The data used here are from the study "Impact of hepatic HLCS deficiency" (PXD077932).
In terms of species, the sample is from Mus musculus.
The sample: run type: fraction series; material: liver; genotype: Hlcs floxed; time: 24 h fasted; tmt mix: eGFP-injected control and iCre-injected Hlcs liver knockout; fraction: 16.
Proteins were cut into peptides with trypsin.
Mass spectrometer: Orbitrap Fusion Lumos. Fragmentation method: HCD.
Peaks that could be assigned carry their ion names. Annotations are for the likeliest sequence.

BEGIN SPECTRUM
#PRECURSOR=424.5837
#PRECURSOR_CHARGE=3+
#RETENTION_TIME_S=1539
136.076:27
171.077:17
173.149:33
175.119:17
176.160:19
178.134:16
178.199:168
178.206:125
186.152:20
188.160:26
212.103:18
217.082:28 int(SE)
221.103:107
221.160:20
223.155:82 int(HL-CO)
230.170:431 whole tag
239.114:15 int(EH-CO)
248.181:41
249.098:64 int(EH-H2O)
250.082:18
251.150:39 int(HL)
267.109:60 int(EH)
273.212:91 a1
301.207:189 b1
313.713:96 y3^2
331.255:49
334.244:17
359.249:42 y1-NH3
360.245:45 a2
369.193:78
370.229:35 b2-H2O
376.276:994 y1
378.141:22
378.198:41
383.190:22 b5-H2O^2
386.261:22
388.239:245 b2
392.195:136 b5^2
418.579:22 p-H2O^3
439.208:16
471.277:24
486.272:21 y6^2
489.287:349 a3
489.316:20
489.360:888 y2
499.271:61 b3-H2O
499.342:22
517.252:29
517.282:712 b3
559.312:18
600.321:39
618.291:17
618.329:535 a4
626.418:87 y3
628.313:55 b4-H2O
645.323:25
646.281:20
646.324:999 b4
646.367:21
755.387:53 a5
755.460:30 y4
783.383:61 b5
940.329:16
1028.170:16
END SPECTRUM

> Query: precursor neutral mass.
Taking the proton mass 1.00728 off the m/z and then multiplying by 3 gives 1270.729 Da.

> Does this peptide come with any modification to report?
Yes, the peptide carries a TMT 6/10/11-plex tag on the N-terminus and a TMT 6/10/11-plex tag on K7.

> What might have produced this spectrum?
[TMT6plex]-ASEEHLK[TMT6plex] (prob. 99%)

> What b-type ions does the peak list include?
b1, b2, b3, b4 and b5.

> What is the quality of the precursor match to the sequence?
The theoretical m/z is 424.5835, which gives an error of +0.5 ppm.